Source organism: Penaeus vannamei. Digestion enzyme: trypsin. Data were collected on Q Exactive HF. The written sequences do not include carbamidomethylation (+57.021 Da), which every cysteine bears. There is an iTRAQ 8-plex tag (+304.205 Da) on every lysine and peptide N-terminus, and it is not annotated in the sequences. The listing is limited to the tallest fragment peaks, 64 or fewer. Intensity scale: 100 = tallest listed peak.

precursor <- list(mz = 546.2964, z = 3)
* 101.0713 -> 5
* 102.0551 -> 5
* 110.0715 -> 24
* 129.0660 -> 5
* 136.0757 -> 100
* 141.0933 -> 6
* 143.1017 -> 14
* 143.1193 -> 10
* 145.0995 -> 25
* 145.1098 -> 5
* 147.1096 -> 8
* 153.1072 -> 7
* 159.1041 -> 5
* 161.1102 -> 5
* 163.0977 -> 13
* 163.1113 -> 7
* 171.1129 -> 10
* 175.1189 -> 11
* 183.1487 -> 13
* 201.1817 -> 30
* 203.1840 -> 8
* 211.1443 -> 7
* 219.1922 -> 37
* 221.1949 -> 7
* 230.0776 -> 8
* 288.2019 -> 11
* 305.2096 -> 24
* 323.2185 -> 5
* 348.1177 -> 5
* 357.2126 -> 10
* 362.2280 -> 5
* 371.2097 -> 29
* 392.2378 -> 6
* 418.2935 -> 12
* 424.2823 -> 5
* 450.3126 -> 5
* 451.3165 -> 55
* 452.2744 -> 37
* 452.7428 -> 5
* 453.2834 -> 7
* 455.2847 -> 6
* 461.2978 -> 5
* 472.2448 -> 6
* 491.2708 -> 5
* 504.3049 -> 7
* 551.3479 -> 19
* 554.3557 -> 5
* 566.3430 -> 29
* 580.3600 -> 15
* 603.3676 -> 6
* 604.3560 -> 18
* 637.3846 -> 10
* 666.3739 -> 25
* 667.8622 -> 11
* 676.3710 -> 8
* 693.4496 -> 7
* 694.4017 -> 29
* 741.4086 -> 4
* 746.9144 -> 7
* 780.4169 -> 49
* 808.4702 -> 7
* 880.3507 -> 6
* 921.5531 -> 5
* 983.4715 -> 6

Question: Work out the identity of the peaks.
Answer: 451.3165 y1 +K, 566.3430 y2 +D, 637.3846 y3 +A, 694.4017 y4 +G, 551.3479 b2 +FV, 666.3739 b3 +D, 780.4169 b4 +N, 983.4715 b6-NH3, 424.2823 a1, 101.0713 internal GA-CO, 129.0660 internal GA, 230.0776 internal DN, 136.0757 immonium Y, 305.2096 intact tag

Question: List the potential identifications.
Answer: FVDNYGADK
Reliability: 99%

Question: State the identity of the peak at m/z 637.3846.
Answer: At m/z 637.3846 the ion is y3, which denotes the last 3 residues (ADK), charge 1+.